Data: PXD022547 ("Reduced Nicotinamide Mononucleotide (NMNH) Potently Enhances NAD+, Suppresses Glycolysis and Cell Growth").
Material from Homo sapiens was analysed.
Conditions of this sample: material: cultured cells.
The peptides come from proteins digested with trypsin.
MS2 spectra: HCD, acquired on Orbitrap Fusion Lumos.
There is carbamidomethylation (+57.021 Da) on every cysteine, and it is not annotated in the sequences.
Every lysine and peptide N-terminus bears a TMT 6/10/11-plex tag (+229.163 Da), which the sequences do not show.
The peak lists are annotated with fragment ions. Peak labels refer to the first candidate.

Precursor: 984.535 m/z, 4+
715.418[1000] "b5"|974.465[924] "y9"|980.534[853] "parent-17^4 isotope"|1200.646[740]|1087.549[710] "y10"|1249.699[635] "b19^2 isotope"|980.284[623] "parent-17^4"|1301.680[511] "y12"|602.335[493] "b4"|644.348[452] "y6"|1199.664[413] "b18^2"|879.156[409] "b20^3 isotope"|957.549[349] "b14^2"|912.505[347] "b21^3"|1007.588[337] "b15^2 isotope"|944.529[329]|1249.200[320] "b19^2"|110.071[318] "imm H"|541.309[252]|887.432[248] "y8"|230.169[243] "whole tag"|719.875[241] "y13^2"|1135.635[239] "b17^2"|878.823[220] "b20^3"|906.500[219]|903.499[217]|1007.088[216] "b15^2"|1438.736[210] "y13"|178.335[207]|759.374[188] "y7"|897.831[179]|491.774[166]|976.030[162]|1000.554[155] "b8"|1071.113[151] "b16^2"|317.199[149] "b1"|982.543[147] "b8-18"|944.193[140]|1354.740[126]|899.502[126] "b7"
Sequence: SVGELPSTVESLQKVQEQVHTLLSQDQAQAAR
Confidence: almost certain
PTMs: only the fixed ones | Matched intensity: 80% | Bonds covered: 18 of 31 | Protein match: Cytoskeleton-associated protein 4 (CKAP4, Q07065) | Location: 492-523 | Species: Homo sapiens | Observed mass: 3934.111 Da